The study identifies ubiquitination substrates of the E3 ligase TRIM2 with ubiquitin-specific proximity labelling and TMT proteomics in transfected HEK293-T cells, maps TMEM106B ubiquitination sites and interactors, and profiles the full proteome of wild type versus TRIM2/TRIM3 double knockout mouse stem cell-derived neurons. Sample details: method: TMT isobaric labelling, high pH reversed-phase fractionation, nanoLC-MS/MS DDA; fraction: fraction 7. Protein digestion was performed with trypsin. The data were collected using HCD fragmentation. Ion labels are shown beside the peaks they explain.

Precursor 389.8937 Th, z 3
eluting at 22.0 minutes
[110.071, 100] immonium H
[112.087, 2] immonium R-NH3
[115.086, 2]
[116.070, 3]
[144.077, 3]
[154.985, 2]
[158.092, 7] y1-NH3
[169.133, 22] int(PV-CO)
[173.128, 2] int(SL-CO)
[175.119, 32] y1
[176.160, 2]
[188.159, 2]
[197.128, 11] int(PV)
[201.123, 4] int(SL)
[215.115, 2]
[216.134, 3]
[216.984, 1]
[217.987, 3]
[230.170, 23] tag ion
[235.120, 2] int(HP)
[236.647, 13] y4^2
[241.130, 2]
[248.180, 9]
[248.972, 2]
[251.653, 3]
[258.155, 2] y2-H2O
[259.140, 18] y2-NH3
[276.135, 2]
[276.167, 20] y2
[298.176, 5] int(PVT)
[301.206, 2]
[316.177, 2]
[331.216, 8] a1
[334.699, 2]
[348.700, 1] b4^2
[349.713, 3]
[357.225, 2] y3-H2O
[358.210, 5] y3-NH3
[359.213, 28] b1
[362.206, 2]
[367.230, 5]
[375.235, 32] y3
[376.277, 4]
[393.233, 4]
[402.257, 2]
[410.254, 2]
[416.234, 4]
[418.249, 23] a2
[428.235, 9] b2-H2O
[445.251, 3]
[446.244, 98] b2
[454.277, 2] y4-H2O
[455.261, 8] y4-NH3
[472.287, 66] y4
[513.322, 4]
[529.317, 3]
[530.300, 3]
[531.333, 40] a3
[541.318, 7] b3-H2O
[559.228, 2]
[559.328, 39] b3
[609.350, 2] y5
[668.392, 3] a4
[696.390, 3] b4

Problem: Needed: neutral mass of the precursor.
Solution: M = (m/z − 1.00728) × 3 = 1166.659 Da.

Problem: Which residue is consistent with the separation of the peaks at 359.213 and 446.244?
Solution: The step is 87.031; serine (S) has residue mass 87.032 and matches it.

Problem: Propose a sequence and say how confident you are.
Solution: [TMT6plex]-ESLHPVTR
Match confidence: 99%
Also possible: none in contention

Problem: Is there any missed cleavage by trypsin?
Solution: No site was missed.

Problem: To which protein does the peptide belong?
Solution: RING finger protein 214 (RNF214, Q8ND24, Homo sapiens), residues 126 to 133 (not unique: other genes encoding it, 1).

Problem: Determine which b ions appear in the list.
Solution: b1, b2, b3 and b4.